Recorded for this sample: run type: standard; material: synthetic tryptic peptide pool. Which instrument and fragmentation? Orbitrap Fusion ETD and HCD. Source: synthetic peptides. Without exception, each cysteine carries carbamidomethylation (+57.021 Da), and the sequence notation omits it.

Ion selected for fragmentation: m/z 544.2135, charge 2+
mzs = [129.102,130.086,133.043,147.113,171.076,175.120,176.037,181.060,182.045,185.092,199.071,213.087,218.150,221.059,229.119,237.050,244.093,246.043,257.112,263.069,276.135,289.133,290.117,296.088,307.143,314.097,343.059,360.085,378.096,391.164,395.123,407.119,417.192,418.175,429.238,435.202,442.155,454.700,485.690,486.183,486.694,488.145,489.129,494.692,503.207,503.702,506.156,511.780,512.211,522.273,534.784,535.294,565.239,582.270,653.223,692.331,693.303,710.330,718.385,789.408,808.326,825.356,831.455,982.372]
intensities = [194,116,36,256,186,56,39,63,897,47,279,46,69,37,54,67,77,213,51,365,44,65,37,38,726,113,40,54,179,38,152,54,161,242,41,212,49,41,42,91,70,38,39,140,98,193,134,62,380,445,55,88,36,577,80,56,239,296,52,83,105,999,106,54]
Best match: DM(ox)DQFQCK
Match confidence: 99%
Runners-up: none
Modifications: oxidation on M2
Intensity explained: 63%
Peptide ends: one end was not made by the enzyme
Peak annotations:
- 129.10: y1-H2O
- 130.09: y1-NH3
- 133.04: immonium C(cam)
- 147.11: y1
- 199.07: b2-CH4SO
- 244.09: int. DQ
- 263.07: b2
- 276.14: int. QF
- 289.13: y2-H2O
- 290.12: y2-NH3
- 307.14: y2
- 314.10: b3-CH4SO
- 360.09: b3-H2O
- 378.10: b3
- 391.16: int. DQF
- 417.19: y3-H2O
- 418.18: y3-NH3
- 435.20: y3
- 442.16: b4-CH4SO
- 454.70: y7-CH4SO++
- 486.69: y7++
- 488.15: b4-H2O
- 489.13: b4-NH3
- 506.16: b4
- 512.21: precursor-CH4SO++
- 565.24: y4-NH3
- 582.27: y4
- 653.22: b5
- 693.30: y5-NH3
- 710.33: y5
- 808.33: y6-NH3
- 825.36: y6